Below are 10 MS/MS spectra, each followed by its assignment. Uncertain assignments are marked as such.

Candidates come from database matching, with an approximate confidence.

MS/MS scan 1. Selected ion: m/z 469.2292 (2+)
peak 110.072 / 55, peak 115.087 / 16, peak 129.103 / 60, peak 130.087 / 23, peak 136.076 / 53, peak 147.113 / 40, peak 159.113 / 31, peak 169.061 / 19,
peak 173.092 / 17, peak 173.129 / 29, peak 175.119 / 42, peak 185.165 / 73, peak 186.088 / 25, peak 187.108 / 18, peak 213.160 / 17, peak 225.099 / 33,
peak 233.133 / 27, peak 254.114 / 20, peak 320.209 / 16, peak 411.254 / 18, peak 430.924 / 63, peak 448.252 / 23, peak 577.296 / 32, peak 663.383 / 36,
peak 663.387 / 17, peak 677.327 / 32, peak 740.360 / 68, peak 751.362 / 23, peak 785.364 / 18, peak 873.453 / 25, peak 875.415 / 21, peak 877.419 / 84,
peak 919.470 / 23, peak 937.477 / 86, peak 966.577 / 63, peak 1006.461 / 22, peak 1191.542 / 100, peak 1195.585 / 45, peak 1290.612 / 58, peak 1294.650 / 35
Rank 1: ANDAEFAAK with an M+1 precursor
Match confidence: about even, 50%
Observed mass: 936.444 Da (M+1 peak)
Peak assignments: 147.113 y1+, 751.362 y7+, 186.088 b2+, 129.103 y1-H2O+, 130.087 y1-NH3+, 169.061 b2-NH3+

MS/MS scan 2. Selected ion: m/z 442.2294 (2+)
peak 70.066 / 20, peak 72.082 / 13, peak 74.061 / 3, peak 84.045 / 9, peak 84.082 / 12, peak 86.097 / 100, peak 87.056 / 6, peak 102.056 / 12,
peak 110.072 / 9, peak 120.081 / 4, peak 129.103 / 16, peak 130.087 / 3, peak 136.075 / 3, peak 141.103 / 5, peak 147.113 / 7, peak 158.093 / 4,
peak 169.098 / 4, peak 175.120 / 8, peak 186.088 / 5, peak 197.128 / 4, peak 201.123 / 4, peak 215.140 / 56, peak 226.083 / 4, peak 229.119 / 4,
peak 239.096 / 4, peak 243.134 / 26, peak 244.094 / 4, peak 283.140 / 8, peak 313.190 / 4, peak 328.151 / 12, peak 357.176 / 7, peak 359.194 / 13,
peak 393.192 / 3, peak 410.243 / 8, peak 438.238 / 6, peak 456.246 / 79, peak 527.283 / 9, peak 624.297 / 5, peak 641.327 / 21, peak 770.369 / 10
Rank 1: LENAPPS(fo)K
Match confidence: highly likely, 90%
Monoisotopic mass: 882.4447 Da | Bond coverage: 6 of 7 | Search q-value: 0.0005 | Protein's organism: Sordaria macrospora | Observed mass: 882.444 Da
Peak assignments: 147.113 y1+, 359.194 y3+, 456.246 y4+, 527.283 y5+, 641.327 y6+, 770.369 y7+, 243.134 b2+, 357.176 b3+, 129.103 y1-H2O+, 130.087 y1-NH3+, 438.238 y4-H2O+, 624.297 y6-NH3+, 215.140 a2+, 141.103 int AP-CO, 158.093 int NA-CO, 169.098 int AP, 186.088 int NA, 226.083 int EN-H2O, 244.094 int EN, 283.140 int NAP, 70.066 immonium P, 84.045 immonium E-H2O, 84.082 immonium K-NH3, 86.097 immonium L/I, 87.056 immonium N, 102.056 immonium E

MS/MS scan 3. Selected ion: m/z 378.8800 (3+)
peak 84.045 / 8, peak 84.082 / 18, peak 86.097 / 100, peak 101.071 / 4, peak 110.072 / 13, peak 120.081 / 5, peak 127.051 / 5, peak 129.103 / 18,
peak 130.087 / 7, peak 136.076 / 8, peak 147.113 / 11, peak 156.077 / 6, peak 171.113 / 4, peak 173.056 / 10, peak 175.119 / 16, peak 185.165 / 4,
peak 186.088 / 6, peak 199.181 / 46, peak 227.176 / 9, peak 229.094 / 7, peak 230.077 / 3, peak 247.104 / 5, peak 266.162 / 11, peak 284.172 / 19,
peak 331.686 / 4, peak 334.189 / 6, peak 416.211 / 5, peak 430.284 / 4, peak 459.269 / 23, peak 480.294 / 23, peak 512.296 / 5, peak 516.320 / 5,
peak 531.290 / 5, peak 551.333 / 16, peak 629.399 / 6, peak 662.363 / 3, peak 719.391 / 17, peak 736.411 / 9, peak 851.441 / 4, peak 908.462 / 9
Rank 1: LIGN(deam)GQAPVHK
Match confidence: almost certain, 98%
Monoisotopic mass: 1133.6193 Da | Bond coverage: 7 of 10 | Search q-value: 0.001 | Protein's organism: Sordaria macrospora | Observed mass: 1133.618 Da
Peak assignments: 147.113 y1+, 284.172 y2+, 480.294 y4+, 551.333 y5+, 736.411 y7+, 851.441 y8+, 908.462 y9+, 227.176 b2+, 129.103 y1-H2O+, 130.087 y1-NH3+, 266.162 y2-H2O+, 662.363 y6-NH3+, 331.686 y6-NH3++, 719.391 y7-NH3+, 199.181 a2+, 171.113 int IG, 173.056 int GN(deam), 186.088 int GQ, 230.077 int GN(deam)G, 334.189 int PVH, 84.045 immonium Q-NH3, 84.082 immonium K-NH3, 86.097 immonium L/I, 101.071 immonium Q, 110.072 immonium H

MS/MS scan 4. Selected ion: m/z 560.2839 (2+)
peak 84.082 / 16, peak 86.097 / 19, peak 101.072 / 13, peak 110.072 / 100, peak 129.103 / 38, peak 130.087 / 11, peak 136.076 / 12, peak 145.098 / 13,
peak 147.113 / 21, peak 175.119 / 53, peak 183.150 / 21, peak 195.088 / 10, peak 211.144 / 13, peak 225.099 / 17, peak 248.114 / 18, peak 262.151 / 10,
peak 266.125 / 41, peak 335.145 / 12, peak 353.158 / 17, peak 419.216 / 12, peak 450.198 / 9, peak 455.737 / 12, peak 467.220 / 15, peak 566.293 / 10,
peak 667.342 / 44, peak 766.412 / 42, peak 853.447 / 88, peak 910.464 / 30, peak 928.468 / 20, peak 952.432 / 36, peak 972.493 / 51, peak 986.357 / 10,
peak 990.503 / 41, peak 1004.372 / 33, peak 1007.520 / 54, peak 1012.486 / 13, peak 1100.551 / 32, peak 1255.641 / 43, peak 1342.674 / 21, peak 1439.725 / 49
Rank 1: AGHSVTVYER with an M+1 precursor
Match confidence: almost certain, 99%
Monoisotopic mass: 1117.5516 Da | Bond coverage: 6 of 9 | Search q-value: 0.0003 | Protein's organism: Sordaria macrospora | Observed mass: 1118.553 Da (M+1 peak)
Peak assignments: 175.119 y1+, 566.293 y4+, 667.342 y5+, 766.412 y6+, 853.447 y7+, 990.503 y8+, 266.125 b3+, 353.158 b4+, 450.198 y3-NH3+, 972.493 y8-H2O+, 248.114 b3-H2O+, 335.145 b4-H2O+, 101.072 a2+, 195.088 int GH, 225.099 int HS, 110.072 immonium H, 136.076 immonium Y

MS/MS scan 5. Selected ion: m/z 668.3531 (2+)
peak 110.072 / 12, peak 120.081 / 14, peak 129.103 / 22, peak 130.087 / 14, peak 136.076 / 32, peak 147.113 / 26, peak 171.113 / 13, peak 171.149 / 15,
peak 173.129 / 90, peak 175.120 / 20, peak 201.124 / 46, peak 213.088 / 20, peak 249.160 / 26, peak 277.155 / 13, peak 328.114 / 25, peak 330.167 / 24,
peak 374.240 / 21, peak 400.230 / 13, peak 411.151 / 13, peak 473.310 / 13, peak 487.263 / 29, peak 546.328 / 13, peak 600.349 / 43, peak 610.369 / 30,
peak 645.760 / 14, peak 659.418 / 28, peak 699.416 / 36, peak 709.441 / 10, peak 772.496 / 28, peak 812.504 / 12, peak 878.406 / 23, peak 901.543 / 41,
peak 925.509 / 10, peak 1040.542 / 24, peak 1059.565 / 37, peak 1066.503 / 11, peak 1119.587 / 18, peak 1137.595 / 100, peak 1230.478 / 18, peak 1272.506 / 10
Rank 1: (fo)-GLPDDTVHVNIK
Match confidence: highly likely, 85%
Monoisotopic mass: 1334.6830 Da | Bond coverage: 8 of 11 | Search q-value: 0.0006 | Protein's organism: Sordaria macrospora | Observed mass: 1334.692 Da
Peak assignments: 147.113 y1+, 374.240 y3+, 473.310 y4+, 610.369 y5+, 709.441 y6+, 925.509 y8+, 1040.542 y9+, 1137.595 y10+, 129.103 y1-H2O+, 130.087 y1-NH3+, 1119.587 y10-H2O+, 171.113 a2+, 328.114 int PDD, 110.072 immonium H

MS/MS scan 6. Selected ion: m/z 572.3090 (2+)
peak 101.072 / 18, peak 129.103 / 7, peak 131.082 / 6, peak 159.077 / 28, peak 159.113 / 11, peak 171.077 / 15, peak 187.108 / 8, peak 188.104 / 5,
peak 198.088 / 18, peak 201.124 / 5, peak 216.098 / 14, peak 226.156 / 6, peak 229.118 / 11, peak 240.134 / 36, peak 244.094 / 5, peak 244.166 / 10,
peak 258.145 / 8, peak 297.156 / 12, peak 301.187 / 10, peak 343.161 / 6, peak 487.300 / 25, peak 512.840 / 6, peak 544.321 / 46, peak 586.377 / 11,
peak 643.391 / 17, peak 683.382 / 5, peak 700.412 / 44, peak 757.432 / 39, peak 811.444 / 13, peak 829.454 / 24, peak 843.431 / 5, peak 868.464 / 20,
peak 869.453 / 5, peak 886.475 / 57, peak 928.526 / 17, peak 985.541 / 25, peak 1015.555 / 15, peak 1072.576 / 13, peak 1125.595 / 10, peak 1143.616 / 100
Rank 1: none found
Observed mass: 1142.603 Da

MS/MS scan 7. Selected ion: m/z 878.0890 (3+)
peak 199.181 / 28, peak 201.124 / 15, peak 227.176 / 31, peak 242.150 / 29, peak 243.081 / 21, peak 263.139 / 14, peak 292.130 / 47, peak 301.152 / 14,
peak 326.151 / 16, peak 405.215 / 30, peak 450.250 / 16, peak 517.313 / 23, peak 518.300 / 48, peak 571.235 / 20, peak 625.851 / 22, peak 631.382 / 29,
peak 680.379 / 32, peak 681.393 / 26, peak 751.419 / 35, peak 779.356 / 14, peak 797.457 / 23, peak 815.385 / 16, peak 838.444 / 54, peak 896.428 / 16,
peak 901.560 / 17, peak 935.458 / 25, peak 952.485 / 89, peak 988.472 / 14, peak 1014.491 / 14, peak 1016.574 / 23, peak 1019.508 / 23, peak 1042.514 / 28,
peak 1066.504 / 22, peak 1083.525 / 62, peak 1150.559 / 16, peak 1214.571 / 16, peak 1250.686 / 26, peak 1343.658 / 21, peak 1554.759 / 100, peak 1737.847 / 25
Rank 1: IIYQIPTEQDESMMNSAYTLQR with an M+1 precursor
Match confidence: highly likely, 90%
Monoisotopic mass: 2630.2356 Da | Bond coverage: 10 of 21 | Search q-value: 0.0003 | Protein's organism: Sordaria macrospora | Observed mass: 2631.245 Da (M+1 peak)
Peak assignments: 517.313 y4+, 680.379 y5+, 751.419 y6+, 838.444 y7+, 952.485 y8+, 1083.525 y9+, 1214.571 y10+, 227.176 b2+, 518.300 b4+, 631.382 b5+, 935.458 y8-NH3+, 1066.504 y9-NH3+, 199.181 a2+, 242.150 int QI, 292.130 int YQ, 405.215 int IYQ, 571.235 int PTEQD

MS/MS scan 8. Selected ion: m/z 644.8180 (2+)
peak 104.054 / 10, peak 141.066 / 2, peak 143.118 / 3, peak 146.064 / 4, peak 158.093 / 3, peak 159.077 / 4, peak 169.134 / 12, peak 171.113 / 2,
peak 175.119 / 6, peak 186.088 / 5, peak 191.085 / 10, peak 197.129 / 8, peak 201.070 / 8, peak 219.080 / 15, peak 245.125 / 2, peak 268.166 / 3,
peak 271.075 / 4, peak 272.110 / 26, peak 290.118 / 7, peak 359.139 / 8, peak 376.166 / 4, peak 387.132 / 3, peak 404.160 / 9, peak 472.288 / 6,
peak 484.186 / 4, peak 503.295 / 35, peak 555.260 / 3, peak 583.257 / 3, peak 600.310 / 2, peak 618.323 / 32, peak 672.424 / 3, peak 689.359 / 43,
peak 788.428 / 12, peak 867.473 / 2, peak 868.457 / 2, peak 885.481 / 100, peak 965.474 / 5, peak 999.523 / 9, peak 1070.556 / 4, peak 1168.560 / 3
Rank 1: MSANPVAN(deam)GGTIR
Match confidence: almost certain, 99%
Monoisotopic mass: 1287.6241 Da | Bond coverage: 8 of 12 | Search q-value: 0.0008 | Protein's organism: Sordaria macrospora | Observed mass: 1287.621 Da
Peak assignments: 175.119 y1+, 503.295 y5+, 618.323 y6+, 689.359 y7+, 788.428 y8+, 885.481 y9+, 999.523 y10+, 1070.556 y11+, 219.080 b2+, 290.118 b3+, 404.160 b4+, 158.093 y1-NH3+, 600.310 y6-H2O+, 867.473 y9-H2O+, 868.457 y9-NH3+, 201.070 b2-H2O+, 272.110 b3-H2O+, 387.132 b4-NH3+, 484.186 b5-NH3+, 583.257 b6-NH3+, 191.085 a2+, 376.166 a4+, 141.066 int SA-H2O, 143.118 int VA-CO, 159.077 int SA, 169.134 int PV-CO, 171.113 int VA, 186.088 int AN, 197.129 int PV, 268.166 int PVA, 104.054 immonium M

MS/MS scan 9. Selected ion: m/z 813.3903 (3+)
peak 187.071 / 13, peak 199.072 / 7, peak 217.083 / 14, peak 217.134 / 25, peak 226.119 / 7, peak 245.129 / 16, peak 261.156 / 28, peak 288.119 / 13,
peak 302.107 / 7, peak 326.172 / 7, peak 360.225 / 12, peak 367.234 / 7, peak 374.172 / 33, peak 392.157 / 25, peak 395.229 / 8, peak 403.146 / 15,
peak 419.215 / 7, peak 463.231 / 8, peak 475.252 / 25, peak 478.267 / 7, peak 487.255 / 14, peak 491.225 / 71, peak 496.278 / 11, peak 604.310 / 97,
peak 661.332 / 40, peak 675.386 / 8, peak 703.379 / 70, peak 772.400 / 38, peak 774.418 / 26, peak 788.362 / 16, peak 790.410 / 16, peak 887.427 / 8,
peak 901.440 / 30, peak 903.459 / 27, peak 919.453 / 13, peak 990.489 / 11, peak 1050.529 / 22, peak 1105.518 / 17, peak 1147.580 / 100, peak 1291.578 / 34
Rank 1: (fo)-HPEVLVSEADADPFEIWDVNK
Match confidence: highly likely, 85%
Monoisotopic mass: 2437.1438 Da | Bond coverage: 16 of 20 | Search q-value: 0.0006 | Protein's organism: Sordaria macrospora | Observed mass: 2437.149 Da
Peak assignments: 261.156 y2+, 360.225 y3+, 475.252 y4+, 661.332 y5+, 774.418 y6+, 903.459 y7+, 1050.529 y8+, 1147.580 y9+, 392.157 b3+, 491.225 b4+, 604.310 b5+, 703.379 b6+, 790.410 b7+, 919.453 b8+, 990.489 b9+, 1105.518 b10+, 1291.578 b12+, 772.400 b7-H2O+, 901.440 b8-H2O+, 463.231 a4+, 675.386 a6+, 187.071 int AD, 199.072 int SE-H2O, 217.083 int SE, 217.134 int PF-CO, 245.129 int PF, 288.119 int SEA, 326.172 int PEV, 374.172 int PFE, 403.146 int SEAD, 487.255 int PFEI, 788.362 int PFEIWD

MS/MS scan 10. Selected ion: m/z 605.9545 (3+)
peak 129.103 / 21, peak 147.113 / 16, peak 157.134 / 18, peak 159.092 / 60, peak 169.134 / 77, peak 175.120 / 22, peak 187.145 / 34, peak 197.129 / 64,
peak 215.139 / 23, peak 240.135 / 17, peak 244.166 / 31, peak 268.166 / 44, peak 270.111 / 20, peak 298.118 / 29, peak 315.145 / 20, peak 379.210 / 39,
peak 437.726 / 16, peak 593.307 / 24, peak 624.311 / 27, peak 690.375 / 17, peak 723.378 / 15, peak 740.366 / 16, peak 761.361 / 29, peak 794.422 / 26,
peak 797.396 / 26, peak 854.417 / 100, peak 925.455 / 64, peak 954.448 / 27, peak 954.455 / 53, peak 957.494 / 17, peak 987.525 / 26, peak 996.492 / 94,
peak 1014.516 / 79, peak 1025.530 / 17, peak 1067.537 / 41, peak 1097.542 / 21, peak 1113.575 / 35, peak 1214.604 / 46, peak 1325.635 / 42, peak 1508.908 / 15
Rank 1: ASEWQFLC(cam)AVH(cam)DAPK
Match confidence: about even, 45%
Close rivals: ASEWQFLC(cam)AVHD(cam)APK (less likely, 30%)
Same sequence; the site is what is uncertain.
Observed mass: 1814.842 Da
Peak assignments, taking the likeliest candidate: 147.113 y1+, 244.166 y2+, 624.311 y5+, 723.378 y6+, 794.422 y7+, 954.448 y8+, 1067.537 y9+, 1214.604 y10+, 129.103 y1-H2O+, 1325.635 y11-NH3+, 270.111 b3-H2O+, 159.092 immonium W

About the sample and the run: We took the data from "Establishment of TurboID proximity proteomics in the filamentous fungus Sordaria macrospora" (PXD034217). The sample was taken from Sordaria macrospora. The study establishes TurboID-based proximity labeling (BioID) in the filamentous fungus Sordaria macrospora, using the STRIPAK complex interactor SCI1 as bait. Four biological replicates of a deletion strain complemented with SCI1-TurboID and four of a control strain expressing free TurboID were biotin-boosted, and biotinylated proteins were affinity-enriched and quantified label-free. For digestion, trypsin was used. Spectra from Q Exactive HF. Where isotope peaks gave a fragment's charge, it was converted to its singly charged m/z.